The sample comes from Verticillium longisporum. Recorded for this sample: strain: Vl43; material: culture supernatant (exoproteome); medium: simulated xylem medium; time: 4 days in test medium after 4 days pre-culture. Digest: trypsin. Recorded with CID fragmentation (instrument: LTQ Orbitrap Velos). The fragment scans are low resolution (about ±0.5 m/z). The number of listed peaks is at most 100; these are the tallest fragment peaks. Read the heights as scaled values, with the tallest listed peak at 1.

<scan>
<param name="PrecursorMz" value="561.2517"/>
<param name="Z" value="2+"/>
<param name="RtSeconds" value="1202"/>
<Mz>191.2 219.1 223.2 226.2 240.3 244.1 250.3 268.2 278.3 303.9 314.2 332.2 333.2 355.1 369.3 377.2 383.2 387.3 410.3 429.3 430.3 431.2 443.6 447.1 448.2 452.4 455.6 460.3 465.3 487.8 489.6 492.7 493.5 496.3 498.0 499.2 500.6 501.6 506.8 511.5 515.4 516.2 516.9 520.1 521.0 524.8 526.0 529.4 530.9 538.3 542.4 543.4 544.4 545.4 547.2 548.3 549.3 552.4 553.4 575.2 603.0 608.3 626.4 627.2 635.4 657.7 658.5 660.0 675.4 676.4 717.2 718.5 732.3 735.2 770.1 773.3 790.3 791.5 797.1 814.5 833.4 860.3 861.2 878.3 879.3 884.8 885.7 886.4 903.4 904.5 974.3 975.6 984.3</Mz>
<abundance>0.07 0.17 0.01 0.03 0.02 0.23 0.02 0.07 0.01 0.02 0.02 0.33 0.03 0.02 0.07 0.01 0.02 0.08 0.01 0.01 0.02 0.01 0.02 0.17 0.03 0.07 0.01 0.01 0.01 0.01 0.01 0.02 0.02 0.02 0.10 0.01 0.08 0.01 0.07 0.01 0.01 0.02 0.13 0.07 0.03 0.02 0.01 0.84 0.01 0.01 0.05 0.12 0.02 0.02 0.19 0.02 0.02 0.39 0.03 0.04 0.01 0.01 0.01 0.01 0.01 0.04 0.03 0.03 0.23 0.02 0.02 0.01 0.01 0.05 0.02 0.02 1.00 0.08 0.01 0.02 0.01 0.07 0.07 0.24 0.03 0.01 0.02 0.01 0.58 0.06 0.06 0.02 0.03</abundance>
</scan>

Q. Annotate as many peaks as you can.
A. 790.3 [y6] | 903.4 [y7] | 552.4 [prec-H2O++] | 332.2 [b3] | 878.3 [b7] | 244.1 [y2] | 675.4 [y5] | 547.2 [y4] | 447.1 [b4] | 219.1 [b2] | 387.3 [y3] | 791.5 [y6 13C] | 860.3 [b7-H2O] | 191.2 [a2] | 904.5 [y7 13C] | 735.2 [b6] | 575.2 [b5] | 226.2 [y2-H2O] | 448.2 [b4 13C] | 879.3 [b7 13C] | 314.2 [b3-H2O] | 548.3 [y4 13C] | 676.4 [y5 13C]

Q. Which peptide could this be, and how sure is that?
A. M(+15.99)ALDQC(+57.02)E(+14.02)PK (probable, 90%)

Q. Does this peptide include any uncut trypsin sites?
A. The peptide contains none.

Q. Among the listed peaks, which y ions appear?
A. y2, y3, y4, y5, y6 and y7.

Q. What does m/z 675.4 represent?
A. It is y5 at m/z 675.4: the last 5 residues (QCEPK), charge 1+.